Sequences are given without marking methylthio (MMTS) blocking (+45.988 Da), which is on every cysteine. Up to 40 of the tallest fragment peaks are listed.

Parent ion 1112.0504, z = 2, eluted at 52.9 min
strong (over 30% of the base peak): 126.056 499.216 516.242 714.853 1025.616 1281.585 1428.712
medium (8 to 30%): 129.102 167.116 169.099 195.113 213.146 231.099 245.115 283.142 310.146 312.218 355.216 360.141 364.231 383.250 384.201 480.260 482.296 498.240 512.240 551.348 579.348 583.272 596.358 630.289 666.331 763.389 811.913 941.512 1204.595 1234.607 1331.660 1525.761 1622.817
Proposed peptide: TEEVAAPPPPPPAAVEHEAEGK (prob. 0.90)
Modified residues: none
Precursor mass error: +0.3 ppm
Explained intensity: 30%
Cleavages seen: 7 of 21
Identified fragments:
| m/z | ion |
|---|---|
| 1234.607 | y12+ |
| 1331.660 | y13+ |
| 666.331 | y13++ |
| 1428.712 | y14+ |
| 714.853 | y14++ |
| 1525.761 | y15+ |
| 763.389 | y15++ |
| 1622.817 | y16+ |
| 811.913 | y16++ |
| 231.099 | b2+ |
| 360.141 | b3+ |
| 129.102 | y1-H2O+ |
| 512.240 | b5-H2O+ |
| 583.272 | b6-H2O+ |

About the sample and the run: Species sampled: Solanum tuberosum. Experimental condition: material: tuber tissue. The protease used was trypsin. The measurements were made on Q Exactive.